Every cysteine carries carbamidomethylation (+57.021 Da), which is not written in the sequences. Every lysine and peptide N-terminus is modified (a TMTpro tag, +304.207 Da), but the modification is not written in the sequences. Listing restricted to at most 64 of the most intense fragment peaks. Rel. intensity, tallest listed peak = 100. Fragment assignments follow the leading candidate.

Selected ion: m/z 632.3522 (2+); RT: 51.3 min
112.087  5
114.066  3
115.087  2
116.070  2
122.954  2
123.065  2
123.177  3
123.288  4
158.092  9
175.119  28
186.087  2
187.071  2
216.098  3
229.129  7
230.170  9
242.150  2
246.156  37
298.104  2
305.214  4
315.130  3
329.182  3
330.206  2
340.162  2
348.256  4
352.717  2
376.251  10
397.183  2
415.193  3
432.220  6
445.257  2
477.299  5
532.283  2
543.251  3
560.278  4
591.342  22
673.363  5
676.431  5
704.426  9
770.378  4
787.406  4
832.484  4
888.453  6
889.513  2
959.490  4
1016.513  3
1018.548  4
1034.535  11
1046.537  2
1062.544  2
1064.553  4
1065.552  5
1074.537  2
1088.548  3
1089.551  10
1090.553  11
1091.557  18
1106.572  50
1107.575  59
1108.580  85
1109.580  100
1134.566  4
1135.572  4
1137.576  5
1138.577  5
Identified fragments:
y(1) +R	175.119
y(2) +A	246.156
y(4) +GE	432.220
y(5) +Q	560.278
y(6) +L	673.363
y(7) +N	787.406
y(8) +T	888.453
b(1) +A	376.251
b(2) +T	477.299
b(3) +N	591.342
b(4) +L	704.426
b(5) +Q	832.484
b(6) +G	889.513
b(7) +E	1018.548
y(1)-NH3	158.092
y(2)-NH3	229.129
y(4)-NH3	415.193
y(5)-NH3	543.251
y(7)-NH3	770.378
a(1)	348.256
a(4)	676.431
QGE internal	315.130
TNL internal	329.182
Imm-R-NH3	112.087
cleaved tag	305.214
Sequence: ATNLQGEAR
How sure: firm, 99%
Alternative assignments: n/a
Theoretical neutral mass: 1262.6904 Da | Error: -0.4 ppm

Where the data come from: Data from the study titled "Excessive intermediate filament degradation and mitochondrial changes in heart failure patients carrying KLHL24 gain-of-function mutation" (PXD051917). Biological source: Homo sapiens. Proteolytic enzyme: trypsin. Acquisition details: instrument Orbitrap Exploris 480, fragmentation HCD.